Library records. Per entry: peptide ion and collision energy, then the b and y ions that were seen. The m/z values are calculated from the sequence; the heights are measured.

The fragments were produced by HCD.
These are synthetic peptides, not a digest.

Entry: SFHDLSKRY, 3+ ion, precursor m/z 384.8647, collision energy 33
BEGIN PEAKS
182.08   17 = y1
235.11   4 = b2
277.16   6 = y4++
333.70   9 = y5++
338.18   12 = y2
372.17   6 = b3
391.21   7 = y6++
459.74   100 = y7++
466.28   17 = y3
487.19   9 = b4
533.28   8 = y8++
553.31   46 = y4
666.39   41 = y5
781.42   73 = y6
END PEAKS

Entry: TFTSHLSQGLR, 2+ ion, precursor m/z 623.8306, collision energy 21
BEGIN PEAKS
175.12   15 = y1
249.12   29 = b2
288.20   3 = y2
345.22   11 = y3
350.17   10 = b3
405.73   15 = y7++
437.20   5 = b4
449.25   22 = y8++
473.28   9 = y4
499.77   100 = y9++
560.32   48 = y5
573.31   13 = y10++
574.26   17 = b5
673.40   40 = y6
687.35   32 = b6
774.38   6 = b7
810.46   26 = y7
897.49   20 = y8
902.44   5 = b8
998.54   32 = y9
1072.54   13 = b10
END PEAKS

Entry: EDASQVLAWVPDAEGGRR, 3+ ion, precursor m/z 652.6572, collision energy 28
BEGIN PEAKS
175.12   2 = y1
245.08   10 = b2
316.11   6 = b3
323.17   6 = y6++
403.15   2 = b4
429.21   19 = y8++
445.26   2 = y4
478.75   13 = y9++
531.20   2 = b5
571.79   28 = y10++
607.31   49 = y11++
630.27   3 = b6
645.34   8 = y6
663.85   100 = y12++
713.38   58 = y13++
777.41   22 = y14++
820.93   27 = y15++
856.45   19 = y16++
857.42   15 = y8
913.96   4 = y17++
END PEAKS

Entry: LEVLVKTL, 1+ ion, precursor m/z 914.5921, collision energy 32
BEGIN PEAKS
233.15   4 = y2
243.13   56 = b2
342.20   100 = b3
361.24   21 = y3
455.29   35 = b4
460.31   6 = y4
554.35   7 = b5
573.40   2 = y5
672.47   2 = y6
783.50   9 = b7
END PEAKS

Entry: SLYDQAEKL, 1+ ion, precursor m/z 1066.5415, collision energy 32
BEGIN PEAKS
201.12   88 = b2
260.20   96 = y2
364.19   60 = b3
460.28   90 = y4
479.21   87 = b4
588.34   64 = y5
607.27   97 = b5
678.31   100 = b6
703.36   69 = y6
807.35   45 = b7
866.43   64 = y7
935.45   48 = b8
END PEAKS